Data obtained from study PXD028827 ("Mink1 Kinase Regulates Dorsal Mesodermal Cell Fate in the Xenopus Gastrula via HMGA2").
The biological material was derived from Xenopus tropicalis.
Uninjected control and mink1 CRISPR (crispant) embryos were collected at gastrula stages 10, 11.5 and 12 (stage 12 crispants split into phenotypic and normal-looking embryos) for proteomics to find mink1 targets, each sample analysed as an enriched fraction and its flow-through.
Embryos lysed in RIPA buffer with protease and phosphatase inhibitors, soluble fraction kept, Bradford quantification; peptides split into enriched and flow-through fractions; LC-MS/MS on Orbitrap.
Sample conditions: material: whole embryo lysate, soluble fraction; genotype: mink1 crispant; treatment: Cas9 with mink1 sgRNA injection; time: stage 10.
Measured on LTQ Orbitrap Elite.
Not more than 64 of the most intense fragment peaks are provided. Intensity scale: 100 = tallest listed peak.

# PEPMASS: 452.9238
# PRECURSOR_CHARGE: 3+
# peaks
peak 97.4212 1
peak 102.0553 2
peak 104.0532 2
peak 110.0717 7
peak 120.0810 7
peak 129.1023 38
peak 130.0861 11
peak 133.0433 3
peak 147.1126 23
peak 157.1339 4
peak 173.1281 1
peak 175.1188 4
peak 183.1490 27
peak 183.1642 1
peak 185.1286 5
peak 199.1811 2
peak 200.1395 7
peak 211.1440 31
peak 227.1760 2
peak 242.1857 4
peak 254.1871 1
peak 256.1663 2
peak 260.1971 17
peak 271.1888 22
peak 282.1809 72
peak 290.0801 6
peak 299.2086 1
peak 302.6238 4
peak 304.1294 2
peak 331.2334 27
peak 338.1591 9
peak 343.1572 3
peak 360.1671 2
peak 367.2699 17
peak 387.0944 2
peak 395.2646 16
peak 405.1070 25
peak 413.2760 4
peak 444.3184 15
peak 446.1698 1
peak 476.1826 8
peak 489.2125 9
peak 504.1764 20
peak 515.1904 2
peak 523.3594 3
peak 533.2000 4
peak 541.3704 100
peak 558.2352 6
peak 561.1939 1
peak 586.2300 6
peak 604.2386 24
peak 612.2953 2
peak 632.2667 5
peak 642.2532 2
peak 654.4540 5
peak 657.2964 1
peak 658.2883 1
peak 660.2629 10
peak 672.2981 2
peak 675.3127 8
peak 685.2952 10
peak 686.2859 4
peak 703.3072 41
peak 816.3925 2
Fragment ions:
- y5+, 541.3704
- int(PLA), 282.1809
- b6+, 703.3072
- y1-H2O+, 129.1023
- int(IP), 211.1440
- y3+, 331.2334
- int(IP-CO), 183.1490
- int(C[Carbamidomethyl]ED), 405.1070
- b5+, 604.2386
- y1+, 147.1126
- y5++, 271.1888
- int(C[Carbamidomethyl]EDV), 504.1764
- y2+, 260.1971
- int(IPLA), 395.2646
- y4+, 444.3184
- y1-NH3+, 130.0861
- b6-H2O+, 685.2952
- b4+, 489.2125
- a6+, 675.3127
- b2+, 200.1395
- int(C[Carbamidomethyl]E), 290.0801
- b5-H2O+, 586.2300
- y6+, 654.4540
- int(LA), 185.1286
- y2-H2O+, 242.1857
- int(LA-CO), 157.1339
- int(KC[Carbamidomethyl]ED), 533.2000
- b6-NH3+, 686.2859
- b5++, 302.6238
- imm C(cam), 133.0433
- b3+, 360.1671
- imm E, 102.0553
- int(C[Carbamidomethyl]ED-H2O), 387.0944
- b7+, 816.3925
Rank 1: AKC[Carbamidomethyl]EDVIPLALK
Est. probability: 99%
Modified residues: carbamidomethylation on C3
Chemical formula: C60H105N15O18S
Calculated mass: 1355.7483 Da
Precursor error: +1.0 ppm
Explained intensity: 84%
Bonds covered: 10 of 11
Order not fixed by the main ion series: A1-K2